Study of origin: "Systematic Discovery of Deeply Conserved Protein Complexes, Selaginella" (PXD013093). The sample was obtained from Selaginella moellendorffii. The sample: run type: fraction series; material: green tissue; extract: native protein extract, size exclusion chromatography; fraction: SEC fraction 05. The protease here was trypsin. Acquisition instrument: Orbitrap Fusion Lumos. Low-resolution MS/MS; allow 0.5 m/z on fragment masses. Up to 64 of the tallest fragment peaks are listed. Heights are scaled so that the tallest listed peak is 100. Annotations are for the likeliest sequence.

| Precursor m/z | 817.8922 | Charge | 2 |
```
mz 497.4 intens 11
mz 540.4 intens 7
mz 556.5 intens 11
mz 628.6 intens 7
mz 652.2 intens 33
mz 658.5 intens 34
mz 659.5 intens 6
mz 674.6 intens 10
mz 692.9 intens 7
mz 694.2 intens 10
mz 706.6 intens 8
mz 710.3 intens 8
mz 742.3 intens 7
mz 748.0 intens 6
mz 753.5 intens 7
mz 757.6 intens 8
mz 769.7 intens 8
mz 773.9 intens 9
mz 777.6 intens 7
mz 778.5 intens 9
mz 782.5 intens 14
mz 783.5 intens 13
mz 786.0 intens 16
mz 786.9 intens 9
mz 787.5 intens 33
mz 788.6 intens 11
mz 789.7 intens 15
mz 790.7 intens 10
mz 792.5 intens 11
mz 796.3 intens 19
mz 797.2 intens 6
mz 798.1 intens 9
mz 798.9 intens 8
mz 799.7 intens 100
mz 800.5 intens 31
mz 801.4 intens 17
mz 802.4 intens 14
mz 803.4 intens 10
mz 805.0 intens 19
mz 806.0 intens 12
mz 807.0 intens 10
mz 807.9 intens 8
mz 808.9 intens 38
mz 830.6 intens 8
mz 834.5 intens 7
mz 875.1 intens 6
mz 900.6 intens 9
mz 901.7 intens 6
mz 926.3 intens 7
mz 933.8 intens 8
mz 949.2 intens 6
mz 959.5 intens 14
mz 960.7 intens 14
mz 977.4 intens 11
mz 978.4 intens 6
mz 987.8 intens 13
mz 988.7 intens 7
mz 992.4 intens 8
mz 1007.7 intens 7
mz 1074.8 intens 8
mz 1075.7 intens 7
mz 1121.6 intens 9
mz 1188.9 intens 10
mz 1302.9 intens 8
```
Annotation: 658.5 -> y(6), 787.5 -> y(7), 900.6 -> y(8), 987.8 -> y(9), 1188.9 -> y(11), 977.4 -> b(9), 769.7 -> y(7)-H2O, 830.6 -> b(8)-H2O, 959.5 -> b(9)-H2O, 808.9 -> precursor-H2O++, 788.6 -> y(7) iso1, 901.7 -> y(8) iso1, 978.4 -> b(9) iso1, 988.7 -> y(9) iso1
Sequence: TDTENSSLEPTEALK
Reliability: secure
Molecular formula: C67H111N17O30 | Theoretical neutral mass: 1633.7683 Da | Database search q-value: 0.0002 | Precursor neutral mass: 1633.770 Da | Residues whose order the peaks leave open: T1-E4, N5-S6, P10-K15